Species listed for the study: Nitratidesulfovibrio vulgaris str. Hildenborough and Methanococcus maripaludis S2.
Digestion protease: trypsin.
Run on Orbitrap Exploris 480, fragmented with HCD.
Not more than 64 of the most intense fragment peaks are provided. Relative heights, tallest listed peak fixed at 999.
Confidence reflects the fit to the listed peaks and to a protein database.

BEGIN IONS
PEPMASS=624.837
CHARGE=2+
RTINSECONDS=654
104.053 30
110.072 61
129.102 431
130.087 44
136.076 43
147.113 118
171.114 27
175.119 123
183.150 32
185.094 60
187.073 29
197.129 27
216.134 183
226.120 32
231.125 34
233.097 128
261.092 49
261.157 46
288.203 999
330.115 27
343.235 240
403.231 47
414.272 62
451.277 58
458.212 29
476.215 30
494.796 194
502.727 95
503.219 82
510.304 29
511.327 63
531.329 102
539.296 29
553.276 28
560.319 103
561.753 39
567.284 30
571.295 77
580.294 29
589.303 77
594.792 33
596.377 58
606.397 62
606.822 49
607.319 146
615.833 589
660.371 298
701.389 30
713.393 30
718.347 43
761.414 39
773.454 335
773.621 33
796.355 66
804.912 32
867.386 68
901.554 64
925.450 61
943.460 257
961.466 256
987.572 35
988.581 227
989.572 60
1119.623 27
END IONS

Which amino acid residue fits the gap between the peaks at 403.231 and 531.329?
The step is 128.098; lysine (K) has residue mass 128.095 and matches it.

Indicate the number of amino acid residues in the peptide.
A total of 10 residues.

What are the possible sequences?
{"EMSKIEKDIR": "confident"}

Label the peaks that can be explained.
288.203 -> y2, 615.833 -> p-H2O²⁺, 773.454 -> y6, 660.371 -> y5, 943.460 -> b8-H2O, 961.466 -> b8, 988.581 -> y8, 494.796 -> y8²⁺, 216.134 -> int SK, 233.097 -> a2, 175.119 -> y1, 560.319 -> y9²⁺, 531.329 -> y4, 589.303 -> b5, 571.295 -> b5-H2O, 901.554 -> y7, 451.277 -> y7²⁺, 261.092 -> b2, 403.231 -> y3, 718.347 -> b6, 104.053 -> imm. M, 476.215 -> b4, 458.212 -> b4-H2O, 1119.623 -> y9, 330.115 -> b3-H2O

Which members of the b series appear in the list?
b2, b4, b5, b6 and b8.

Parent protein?
DUF366 family protein (MMP1494, Q6LX58, Methanococcus maripaludis), residues 189 to 198.

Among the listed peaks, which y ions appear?
y1, y2, y3, y4, y5, y6, y7, y8 and y9.